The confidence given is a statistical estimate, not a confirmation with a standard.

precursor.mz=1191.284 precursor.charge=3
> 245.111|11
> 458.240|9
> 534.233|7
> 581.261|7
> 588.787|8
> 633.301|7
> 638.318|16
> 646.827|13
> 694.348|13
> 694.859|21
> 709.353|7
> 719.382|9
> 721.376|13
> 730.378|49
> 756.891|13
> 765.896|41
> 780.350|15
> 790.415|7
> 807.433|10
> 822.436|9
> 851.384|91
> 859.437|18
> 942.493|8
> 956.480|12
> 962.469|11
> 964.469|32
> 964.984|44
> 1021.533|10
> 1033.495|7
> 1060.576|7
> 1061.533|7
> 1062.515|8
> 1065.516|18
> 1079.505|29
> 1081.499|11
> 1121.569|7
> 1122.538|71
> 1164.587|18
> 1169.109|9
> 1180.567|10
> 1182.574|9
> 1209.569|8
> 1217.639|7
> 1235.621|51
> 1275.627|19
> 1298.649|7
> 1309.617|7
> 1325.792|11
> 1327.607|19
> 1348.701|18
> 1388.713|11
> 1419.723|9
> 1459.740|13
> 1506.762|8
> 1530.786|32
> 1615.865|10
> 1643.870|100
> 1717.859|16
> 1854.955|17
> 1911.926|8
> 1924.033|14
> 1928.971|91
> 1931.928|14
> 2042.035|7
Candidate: none found

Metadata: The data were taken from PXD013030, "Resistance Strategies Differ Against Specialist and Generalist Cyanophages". Experimental condition: organism: Synechococcus; treatment: cyanophage infection. Digest: trypsin. Spectra were recorded on Q Exactive using HCD fragmentation.